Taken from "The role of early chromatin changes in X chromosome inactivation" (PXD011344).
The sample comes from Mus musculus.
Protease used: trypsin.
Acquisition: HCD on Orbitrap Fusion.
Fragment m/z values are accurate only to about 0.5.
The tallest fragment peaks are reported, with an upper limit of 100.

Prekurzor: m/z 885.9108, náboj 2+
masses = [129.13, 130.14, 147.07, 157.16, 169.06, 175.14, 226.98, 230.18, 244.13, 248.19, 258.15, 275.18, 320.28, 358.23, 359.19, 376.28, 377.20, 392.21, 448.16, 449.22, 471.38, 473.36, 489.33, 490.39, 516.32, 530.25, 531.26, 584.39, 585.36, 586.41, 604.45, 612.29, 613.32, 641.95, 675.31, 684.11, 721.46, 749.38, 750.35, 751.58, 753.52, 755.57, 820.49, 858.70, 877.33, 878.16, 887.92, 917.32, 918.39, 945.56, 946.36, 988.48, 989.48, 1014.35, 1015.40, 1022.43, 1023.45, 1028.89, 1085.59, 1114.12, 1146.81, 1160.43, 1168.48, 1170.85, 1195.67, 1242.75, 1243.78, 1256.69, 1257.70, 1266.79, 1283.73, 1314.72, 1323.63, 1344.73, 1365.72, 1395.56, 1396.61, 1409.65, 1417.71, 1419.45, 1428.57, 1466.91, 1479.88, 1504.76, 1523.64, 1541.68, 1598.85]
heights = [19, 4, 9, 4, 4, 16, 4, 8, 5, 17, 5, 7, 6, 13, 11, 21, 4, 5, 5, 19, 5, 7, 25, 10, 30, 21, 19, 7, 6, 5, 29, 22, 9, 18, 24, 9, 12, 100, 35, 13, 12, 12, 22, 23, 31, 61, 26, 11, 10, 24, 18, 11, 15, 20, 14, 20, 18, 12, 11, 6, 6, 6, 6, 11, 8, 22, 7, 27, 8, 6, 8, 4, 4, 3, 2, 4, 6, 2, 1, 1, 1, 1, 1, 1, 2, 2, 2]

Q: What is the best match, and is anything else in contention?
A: RYEYHPVC[+47.9847]ADLQTK
Est. probability: 90%

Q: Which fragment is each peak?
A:
m/z 749.38: b5
m/z 750.35: b5 M+1
m/z 877.33: precursor-H2O²⁺
m/z 604.45: y5
m/z 489.33: y4
m/z 945.56: b7
m/z 675.31: y6
m/z 612.29: b4
m/z 376.28: y3
m/z 1022.43: y9
m/z 449.22: b3
m/z 129.13: a1 or y1-H2O
m/z 946.36: b7 M+1
m/z 641.95: b10²⁺
m/z 248.19: y2
m/z 358.23: y3-H2O
m/z 721.46: a5
m/z 490.39: y4 M+1
m/z 147.07: y1
m/z 613.32: b4 M+1
m/z 230.18: y2-H2O
m/z 473.36: b7²⁺
m/z 320.28: b2
m/z 471.38: y4-H2O
m/z 377.20: y3 M+1
m/z 1395.56: b11
m/z 1523.64: b12

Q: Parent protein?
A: MICOS complex subunit Mic19 (Chchd3, Q9CRB9), residues 176 to 189.

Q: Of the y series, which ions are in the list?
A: y1, y2, y3, y4, y5, y6 and y9.

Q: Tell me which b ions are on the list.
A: b2, b3, b4, b5, b7, b10, b11 and b12.